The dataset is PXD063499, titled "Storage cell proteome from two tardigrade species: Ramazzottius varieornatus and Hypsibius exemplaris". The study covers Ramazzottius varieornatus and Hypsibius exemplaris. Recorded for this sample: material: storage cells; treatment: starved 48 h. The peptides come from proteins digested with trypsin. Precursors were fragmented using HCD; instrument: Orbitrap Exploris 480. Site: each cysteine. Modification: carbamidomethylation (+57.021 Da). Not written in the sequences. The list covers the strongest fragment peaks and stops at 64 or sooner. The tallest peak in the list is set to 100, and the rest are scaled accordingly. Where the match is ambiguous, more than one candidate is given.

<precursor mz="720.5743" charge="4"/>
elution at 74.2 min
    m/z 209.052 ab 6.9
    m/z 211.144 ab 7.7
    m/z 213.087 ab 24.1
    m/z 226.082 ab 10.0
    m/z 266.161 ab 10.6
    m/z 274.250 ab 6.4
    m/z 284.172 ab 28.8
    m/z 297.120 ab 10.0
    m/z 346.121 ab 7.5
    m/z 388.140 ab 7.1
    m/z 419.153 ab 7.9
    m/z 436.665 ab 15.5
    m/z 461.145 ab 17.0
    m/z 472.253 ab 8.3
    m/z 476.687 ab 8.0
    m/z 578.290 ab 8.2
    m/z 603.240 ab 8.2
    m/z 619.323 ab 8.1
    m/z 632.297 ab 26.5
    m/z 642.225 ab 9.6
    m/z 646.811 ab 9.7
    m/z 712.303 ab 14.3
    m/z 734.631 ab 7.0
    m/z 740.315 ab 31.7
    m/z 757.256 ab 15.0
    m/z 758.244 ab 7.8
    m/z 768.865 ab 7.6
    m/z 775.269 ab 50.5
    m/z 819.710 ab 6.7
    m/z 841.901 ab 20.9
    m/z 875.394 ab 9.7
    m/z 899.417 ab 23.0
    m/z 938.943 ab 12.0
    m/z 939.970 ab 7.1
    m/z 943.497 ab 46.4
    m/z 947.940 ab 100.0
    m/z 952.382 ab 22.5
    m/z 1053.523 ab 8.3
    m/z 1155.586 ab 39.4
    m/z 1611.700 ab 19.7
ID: ENACNADPLPDFGGEHPDPNLTYAHK
Estimated confidence: 90%
Modified residues: only the fixed ones; Chemical formula: C124H179N35O43S; Theoretical neutral mass: 2878.2617 Da; Matched intensity: 72%; Backbone bonds with an ion: 8 of 25; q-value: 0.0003; Source protein: phosphoglucomutase (alpha-D-glucose-1,6-bisphosphate-dependent) (RvY_19258-1, A0A1D1W9X9); Position in protein: 249-274; Taxon: Ramazzottius varieornatus
Ions assigned:
| m/z | ion |
|---|---|
| 211.144 | int. PL |
| 213.087 | int. DP |
| 226.082 | b2-18 |
| 266.161 | y2-18 |
| 284.172 | y2 |
| 297.120 | b3-18 |
| 346.121 | int. NAC |
| 461.145 | int. CNAD |
| 472.253 | y8^2+ |
| 578.290 | y10^2+ |
| 603.240 | int. PDFGGE |
| 619.323 | y5 |
| 632.297 | y17^3+ |
| 642.225 | b6-18 |
| 757.256 | b7-18 |
| 758.244 | b7-17 |
| 775.269 | b7 |
| 841.901 | y15^2+ |
| 899.417 | y16^2+ |
| 938.943 | y17-18^2+ |
| 943.497 | y8 |
| 947.940 | y17^2+ |
| 1155.586 | y10 |